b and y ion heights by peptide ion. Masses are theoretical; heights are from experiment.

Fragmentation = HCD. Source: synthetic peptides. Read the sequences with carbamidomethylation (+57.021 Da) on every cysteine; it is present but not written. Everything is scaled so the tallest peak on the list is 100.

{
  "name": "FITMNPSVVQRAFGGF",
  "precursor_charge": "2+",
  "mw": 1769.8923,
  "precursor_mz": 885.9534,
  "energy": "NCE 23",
  "peak_list": [[166.086, 5, "y1"], [223.108, 1, "y2"], [261.160, 13, "b2"], [280.129, 5, "y3"], [362.207, 27, "b3"], [427.198, 13, "y4"], [493.248, 8, "b4"], [498.235, 4, "y5"], [582.812, 10, "y11^2+"], [607.291, 45, "b5"], [639.833, 7, "y12^2+"], [654.336, 15, "y6"], [672.858, 9, "b12^2+"], [704.344, 3, "b6"], [705.353, 4, "y13^2+"], [746.392, 20, "b13^2+"], [755.877, 35, "y14^2+"], [774.903, 12, "b14^2+"], [782.394, 16, "y7"], [803.414, 18, "b15^2+"], [812.419, 2, "y15^2+"], [881.463, 34, "y8"], [890.444, 7, "b8"], [980.531, 6, "y9"], [989.512, 4, "b9"], [1067.563, 8, "y10"], [1117.571, 3, "b10"], [1164.616, 100, "y11"], [1273.672, 2, "b11"], [1278.659, 28, "y12"], [1344.709, 6, "b12"], [1409.699, 6, "y13"], [1491.778, 3, "b13"], [1510.747, 9, "y14"]]
}

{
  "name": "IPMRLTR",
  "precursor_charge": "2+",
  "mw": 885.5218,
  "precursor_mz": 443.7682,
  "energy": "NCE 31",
  "peak_list": [[175.119, 41, "y1"], [211.144, 5, "b2"], [273.180, 3, "y4^2+"], [276.167, 5, "y2"], [338.700, 3, "y5^2+"], [387.226, 100, "y6^2+"], [389.251, 13, "y3"], [498.286, 7, "b4"], [545.352, 2, "y4"], [676.392, 5, "y5"], [712.417, 11, "b6"], [773.445, 11, "y6"]]
}

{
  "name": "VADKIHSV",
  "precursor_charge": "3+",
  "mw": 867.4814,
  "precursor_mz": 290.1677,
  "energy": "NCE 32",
  "peak_list": [[118.086, 38, "y1"], [171.113, 8, "b2"], [205.118, 72, "y2"], [292.182, 11, "y5^2+"], [342.177, 100, "y3"], [349.695, 22, "y6^2+"], [376.208, 9, "b7^2+"], [385.214, 9, "y7^2+"], [455.261, 29, "y4"], [583.356, 22, "y5"], [698.383, 16, "y6"]]
}

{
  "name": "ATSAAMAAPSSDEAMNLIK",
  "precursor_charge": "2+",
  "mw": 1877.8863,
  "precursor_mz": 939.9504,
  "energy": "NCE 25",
  "peak_list": [[402.198, 4, "b5"], [533.239, 5, "b6"], [604.276, 17, "b7"], [675.313, 18, "b8"], [1204.588, 100, "y11"], [1275.625, 34, "y12"], [1346.662, 27, "y13"], [1477.703, 13, "y14"], [1548.740, 5, "y15"]]
}

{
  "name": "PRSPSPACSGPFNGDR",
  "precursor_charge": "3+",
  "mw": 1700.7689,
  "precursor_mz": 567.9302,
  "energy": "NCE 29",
  "peak_list": [[175.119, 26, "y1"], [311.669, 28, "b6^2+"], [341.193, 6, "b3"], [347.188, 32, "b7^2+"], [353.169, 61, "y6^2+"], [381.680, 26, "y7^2+"], [427.203, 35, "b8^2+"], [461.210, 26, "y4"], [470.719, 12, "b9^2+"], [499.230, 17, "b10^2+"], [505.211, 7, "y9^2+"], [525.278, 68, "b5"], [589.256, 18, "y11^2+"], [608.279, 23, "y5"], [693.368, 86, "b7"], [705.331, 100, "y6"], [762.353, 84, "y7"], [849.385, 87, "y8"], [853.398, 8, "b8"], [940.431, 12, "b9"], [997.452, 22, "b10"], [1009.416, 39, "y9"], [1080.453, 13, "y10"]]
}

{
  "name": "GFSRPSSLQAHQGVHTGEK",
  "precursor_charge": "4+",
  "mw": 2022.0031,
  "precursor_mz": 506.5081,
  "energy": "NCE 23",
  "peak_list": [[147.113, 4, "y1"], [205.097, 5, "b2"], [286.145, 2, "y5^2+"], [331.502, 3, "y9^3+"], [333.177, 2, "y3"], [355.181, 2, "y10^3+"], [397.867, 3, "y11^3+"], [416.719, 5, "b8^2+"], [434.225, 3, "y4"], [435.562, 4, "y12^3+"], [480.749, 8, "b9^2+"], [496.749, 12, "y9^2+"], [516.267, 4, "b10^2+"], [525.934, 2, "y15^3+"], [530.603, 4, "b15^3+"], [532.268, 14, "y10^2+"], [564.285, 3, "b16^3+"], [571.283, 2, "y5"], [596.297, 14, "y11^2+"], [606.978, 100, "y17^3+"], [626.306, 13, "b18^3+"], [632.315, 6, "b6"], [652.839, 2, "y12^2+"], [656.001, 3, "y18^3+"], [677.337, 2, "b13^2+"], [719.347, 5, "b7"], [726.871, 3, "b14^2+"], [727.373, 4, "y7"], [739.871, 2, "y14^2+"], [788.397, 2, "y15^2+"], [832.431, 2, "b8"]]
}

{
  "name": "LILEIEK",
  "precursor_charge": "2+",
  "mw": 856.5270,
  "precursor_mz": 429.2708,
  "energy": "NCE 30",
  "peak_list": [[147.113, 8, "y1"], [227.175, 20, "b2"], [276.155, 19, "y2"], [316.187, 1, "y5^2+"], [340.259, 1, "b3"], [372.729, 1, "y6^2+"], [389.239, 23, "y3"], [469.302, 2, "b4"], [518.282, 15, "y4"], [631.366, 100, "y5"], [744.450, 22, "y6"]]
}

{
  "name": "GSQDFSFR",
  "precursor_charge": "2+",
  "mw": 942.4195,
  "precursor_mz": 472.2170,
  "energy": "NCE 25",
  "peak_list": [[145.061, 16, "b2"], [175.119, 8, "y1"], [273.119, 3, "b3"], [278.648, 4, "y4^2+"], [322.187, 14, "y2"], [388.146, 9, "b4"], [400.190, 25, "y6^2+"], [409.219, 43, "y3"], [443.706, 7, "y7^2+"], [535.215, 4, "b5"], [556.288, 46, "y4"], [622.247, 1, "b6"], [671.315, 100, "y5"], [799.373, 34, "y6"]]
}

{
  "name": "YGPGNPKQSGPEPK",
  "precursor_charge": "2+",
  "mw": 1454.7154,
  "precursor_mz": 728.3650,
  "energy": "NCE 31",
  "peak_list": [[147.113, 4, "y1"], [221.092, 2, "b2"], [244.166, 72, "y2"], [375.166, 1, "b4"], [470.261, 4, "y4"], [489.209, 14, "b5"], [527.282, 7, "y5"], [541.285, 2, "y10^2+"], [569.796, 1, "y11^2+"], [614.314, 11, "y6"], [618.323, 100, "y12^2+"], [646.833, 46, "y13^2+"], [655.312, 1, "b13^2+"], [714.357, 4, "b7"], [742.373, 8, "y7"], [842.416, 2, "b8"], [870.468, 4, "y8"], [929.448, 4, "b9"], [967.521, 67, "y9"], [986.469, 2, "b10"], [1081.564, 7, "y10"], [1138.585, 7, "y11"], [1212.564, 38, "b12"], [1235.638, 4, "y12"]]
}